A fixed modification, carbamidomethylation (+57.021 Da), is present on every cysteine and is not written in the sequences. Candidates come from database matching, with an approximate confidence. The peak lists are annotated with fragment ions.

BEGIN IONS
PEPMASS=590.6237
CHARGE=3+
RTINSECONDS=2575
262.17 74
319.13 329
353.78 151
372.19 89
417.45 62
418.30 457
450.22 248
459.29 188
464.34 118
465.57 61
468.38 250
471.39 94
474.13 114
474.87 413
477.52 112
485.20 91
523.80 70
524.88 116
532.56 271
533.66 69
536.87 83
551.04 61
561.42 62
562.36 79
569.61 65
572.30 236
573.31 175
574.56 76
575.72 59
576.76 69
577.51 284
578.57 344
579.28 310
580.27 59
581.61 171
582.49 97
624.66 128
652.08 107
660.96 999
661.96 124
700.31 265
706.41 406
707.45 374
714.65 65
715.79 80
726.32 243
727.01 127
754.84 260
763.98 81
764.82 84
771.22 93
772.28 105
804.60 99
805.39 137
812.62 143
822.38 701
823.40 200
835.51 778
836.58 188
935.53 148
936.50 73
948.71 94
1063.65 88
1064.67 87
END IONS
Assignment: no peptide assigned
Neutral mass: 1768.849 Da

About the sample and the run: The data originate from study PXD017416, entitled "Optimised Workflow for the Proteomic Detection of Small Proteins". Source organism: Bacillus subtilis subsp. subtilis str. 168. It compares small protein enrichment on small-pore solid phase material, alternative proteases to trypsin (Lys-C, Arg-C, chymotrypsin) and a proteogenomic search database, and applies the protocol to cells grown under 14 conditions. Sample details: strain: 168 trp+; material: cells (intracellular proteins); extract: Lys-C digest; method: LTQ Orbitrap Elite, CID. Digestion protease: trypsin. Dissociation method: CID. Fragments were measured at unit resolution, so match them within 0.5 m/z.